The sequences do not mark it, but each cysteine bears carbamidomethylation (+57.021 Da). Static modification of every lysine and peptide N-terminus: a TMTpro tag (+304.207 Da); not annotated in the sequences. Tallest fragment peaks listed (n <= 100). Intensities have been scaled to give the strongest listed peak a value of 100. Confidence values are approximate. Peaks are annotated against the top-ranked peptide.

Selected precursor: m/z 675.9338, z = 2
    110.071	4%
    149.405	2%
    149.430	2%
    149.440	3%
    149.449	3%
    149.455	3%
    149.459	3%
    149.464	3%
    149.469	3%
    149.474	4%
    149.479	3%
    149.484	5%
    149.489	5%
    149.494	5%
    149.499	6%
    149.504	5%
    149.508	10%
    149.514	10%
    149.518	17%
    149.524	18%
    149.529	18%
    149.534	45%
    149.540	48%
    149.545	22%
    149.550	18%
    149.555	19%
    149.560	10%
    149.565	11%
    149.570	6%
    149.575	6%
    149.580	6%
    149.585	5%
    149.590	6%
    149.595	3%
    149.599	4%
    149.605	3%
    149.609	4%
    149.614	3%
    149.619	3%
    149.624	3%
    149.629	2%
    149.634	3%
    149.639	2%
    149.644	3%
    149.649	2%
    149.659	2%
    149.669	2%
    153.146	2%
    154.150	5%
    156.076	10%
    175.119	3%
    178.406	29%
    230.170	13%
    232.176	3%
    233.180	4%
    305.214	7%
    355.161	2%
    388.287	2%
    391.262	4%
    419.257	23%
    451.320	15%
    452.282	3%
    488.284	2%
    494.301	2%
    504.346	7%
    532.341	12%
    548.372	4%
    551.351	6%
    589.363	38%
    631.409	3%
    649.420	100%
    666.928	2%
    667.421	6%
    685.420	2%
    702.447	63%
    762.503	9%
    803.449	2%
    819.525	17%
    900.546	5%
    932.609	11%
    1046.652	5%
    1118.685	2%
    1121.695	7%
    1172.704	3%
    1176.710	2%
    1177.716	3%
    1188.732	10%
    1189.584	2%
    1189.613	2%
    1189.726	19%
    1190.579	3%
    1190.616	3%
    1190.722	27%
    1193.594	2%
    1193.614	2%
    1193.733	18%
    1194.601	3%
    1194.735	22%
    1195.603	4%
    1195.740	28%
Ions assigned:
451.320 y1 +K
649.420 y3 +PT
762.503 y4 +L
819.525 y5 +G
932.609 y6 +L
419.257 b1 +N
532.341 b2 +L
589.363 b3 +G
702.447 b4 +L
900.546 b6 +PT
631.409 y3-H2O
685.420 b4-NH3
391.262 a1
504.346 a2
666.928 parent-H2O 2+
667.421 parent-NH3 2+
305.214 whole tag
Leading candidate: NLGLPTK
P(correct): 98%
Mods: only the fixed ones
Formula: C49[13C]14H109N11[15N]4O16
Bonds covered: 5 of 6
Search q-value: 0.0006
Protein's organism: Homo sapiens
Neutral mass: 1349.853 Da
Order not shown by the fragments: P5-T6

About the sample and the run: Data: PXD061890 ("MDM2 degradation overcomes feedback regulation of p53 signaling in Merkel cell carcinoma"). Sample organism: Homo sapiens. The study tests whether degrading MDM2 (KTX-049, KT-253) activates p53 more potently than inhibiting it (DS-3032) in Merkel cell carcinoma. In this dataset, virus-positive MCC cell lines MKL-1 and WaGa were treated in triplicate with DMSO, KTX-049 or DS-3032 for 1 or 24 h. Their proteomes were profiled by TMT multiplexing, with each run being one fraction of a cell-line plex. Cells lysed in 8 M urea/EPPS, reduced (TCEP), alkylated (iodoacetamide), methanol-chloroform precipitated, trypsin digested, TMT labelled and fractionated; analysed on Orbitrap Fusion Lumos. Enzyme: trypsin. Recorded with HCD fragmentation (instrument: Orbitrap Fusion Lumos).